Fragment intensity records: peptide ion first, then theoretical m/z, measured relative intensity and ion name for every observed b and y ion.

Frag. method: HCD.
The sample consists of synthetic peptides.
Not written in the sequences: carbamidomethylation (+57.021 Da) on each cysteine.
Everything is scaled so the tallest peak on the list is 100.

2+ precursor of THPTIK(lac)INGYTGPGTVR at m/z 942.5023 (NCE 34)
175.12	29	y1
239.11	100	b2
529.31	9	y5
586.33	11	y6
687.38	10	y7
850.44	8	y8
907.46	18	y9
1021.51	39	y10
1134.59	29	y11
1334.71	18	y12
1447.79	6	y13
1645.89	17	y15

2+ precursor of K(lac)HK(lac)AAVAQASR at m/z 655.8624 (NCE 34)
175.12	5	y1
262.15	2	y2
333.19	3	y3
338.18	100	b2
461.25	4	y4
489.77	1	b8^2+
532.28	14	y5
538.30	31	b3
555.80	45	y10^2+
609.34	8	b4
631.35	12	y6
680.37	6	b5
702.39	27	y7
773.43	65	y8
779.44	5	b6
850.48	3	b7
973.54	96	y9
978.54	2	b8
1049.57	2	b9
1110.60	5	y10

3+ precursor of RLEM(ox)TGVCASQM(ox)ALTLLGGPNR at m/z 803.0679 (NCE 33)
175.12	36	y1
399.24	6	b3
402.21	8	b7^2+
443.24	22	y4
500.26	86	y5
613.34	59	y6
704.34	17	b6
726.43	42	y7
803.41	100	b7
827.47	90	y8
940.56	39	y9
1011.59	44	y10
1158.63	15	y11

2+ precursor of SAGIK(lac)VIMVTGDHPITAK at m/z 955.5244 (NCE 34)
147.11	19	y1
159.08	12	b2
216.10	67	b3
218.15	11	y2
319.20	26	y3
329.18	35	b4
432.28	9	y4
529.30	36	b5
529.33	86	y5
628.37	37	b6
666.39	49	y6
741.45	13	b7
838.44	26	y8
939.49	53	y9
1038.56	58	y10
1169.60	93	y11
1282.68	100	y12
1381.75	55	y13
1581.87	26	y14

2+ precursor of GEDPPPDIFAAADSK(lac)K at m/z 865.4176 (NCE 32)
147.11	24	y1
187.07	4	b2
302.10	27	b3
347.23	12	y2
399.15	31	b4
434.26	13	y3
496.20	8	b5
549.29	2	y4
593.26	2	b6
617.82	11	y11^2+
620.32	1	y5
666.35	100	y12^2+
691.36	9	y6
714.87	95	y13^2+
762.40	12	y7
772.39	1	y14^2+
821.37	6	b8
909.47	13	y8
1022.55	8	y9
1039.47	9	b10
1137.58	2	y10
1234.63	22	y11
1296.57	1	b13
1331.68	21	y12
1428.74	12	y13

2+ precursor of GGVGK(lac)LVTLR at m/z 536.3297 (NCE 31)
115.05	6	b2
175.12	75	y1
214.12	15	b3
271.14	13	b4
288.20	14	y2
301.21	1	y5^2+
342.21	4	b7^2+
389.25	73	y3
401.26	9	y6^2+
429.77	1	y7^2+
471.26	23	b5
479.31	2	y8^2+
488.32	89	y4
584.34	4	b6
601.40	95	y5
683.41	2	b7
801.52	15	y6
858.54	100	y7

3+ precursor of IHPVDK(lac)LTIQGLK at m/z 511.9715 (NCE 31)
147.11	30	y1
251.15	74	b2
260.20	5	y2
279.68	2	y5^2+
317.22	25	y3
381.71	13	b6^2+
386.75	1	y7^2+
438.25	1	b7^2+
445.28	27	y4
447.27	5	b4
488.78	4	b8^2+
558.36	36	y5
562.30	14	b5
642.38	7	y11^2+
659.41	100	y6
694.40	1	b12^2+
762.41	54	b6
772.49	20	y7
875.50	11	b7
976.55	6	b8
1087.64	3	y9
1089.63	2	b9
1186.70	1	y10

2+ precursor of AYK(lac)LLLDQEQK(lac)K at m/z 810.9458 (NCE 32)
147.11	22	y1
235.11	15	b2
347.23	26	y2
435.22	100	b3
445.26	1	b7^2+
475.29	14	y3
548.31	30	b4
604.33	12	y4
661.39	9	b5
693.90	3	y10^2+
732.39	22	y5
774.48	3	b6
847.42	38	y6
889.50	1	b7
960.50	56	y7
1017.56	1	b8
1073.58	45	y8
1146.60	1	b9
1186.67	45	y9
1386.78	8	y10

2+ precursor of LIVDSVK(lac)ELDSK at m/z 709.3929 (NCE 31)
147.11	12	y1
227.18	100	b2
234.14	15	y2
326.24	3	b3
349.17	16	y3
441.27	9	b4
462.26	19	y4
489.26	2	y8^2+
528.30	8	b5
591.30	23	y5
596.31	14	y10^2+
652.85	5	y11^2+
791.41	28	y6
890.48	19	y7
977.51	15	y8
1092.54	53	y9
1191.61	71	y10
1304.69	1	y11

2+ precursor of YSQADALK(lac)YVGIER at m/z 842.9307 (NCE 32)
175.12	62	y1
251.10	20	b2
304.16	20	y2
379.16	28	b3
417.25	5	y3
450.20	14	b4
474.27	91	y4
525.30	5	y8^2+
565.23	15	b5
573.34	52	y5
618.34	3	y10^2+
634.81	1	b11^2+
636.26	21	b6
717.88	1	y12^2+
736.40	88	y6
749.35	5	b7
936.51	100	y7
949.46	7	b8
1049.60	65	y8
1120.64	59	y9
1211.59	1	b10
1235.66	89	y10
1306.70	66	y11
1381.70	2	b12
1434.76	5	y12
1521.79	4	y13